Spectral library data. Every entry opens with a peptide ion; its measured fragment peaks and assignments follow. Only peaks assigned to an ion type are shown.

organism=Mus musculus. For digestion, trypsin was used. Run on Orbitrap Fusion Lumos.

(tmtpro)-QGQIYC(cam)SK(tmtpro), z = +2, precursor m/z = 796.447
mass_to_charge 1159.620 intensity 0.23 label y7
mass_to_charge 1141.574 intensity 0.07 label b7
mass_to_charge 1054.531 intensity 0.12 label b6
mass_to_charge 974.529 intensity 0.14 label y5
mass_to_charge 894.505 intensity 0.36 label b5
mass_to_charge 866.508 intensity 0.11 label a5
mass_to_charge 861.451 intensity 0.61 label y4
mass_to_charge 731.439 intensity 0.56 label b4
mass_to_charge 703.445 intensity 0.26 label a4
mass_to_charge 698.385 intensity 0.51 label y3
mass_to_charge 618.354 intensity 1.00 label b3
mass_to_charge 590.358 intensity 0.27 label a3
mass_to_charge 538.353 intensity 0.27 label y2
mass_to_charge 490.299 intensity 0.19 label b2
mass_to_charge 451.322 intensity 0.46 label y1
mass_to_charge 433.276 intensity 0.53 label b1
mass_to_charge 405.280 intensity 0.18 label a1
mass_to_charge 305.215 intensity 0.43 label intact tag
mass_to_charge 186.088 intensity 0.06 label GQ internal
mass_to_charge 136.077 intensity 0.08 label Imm-Y
Match confidence: very high, 99%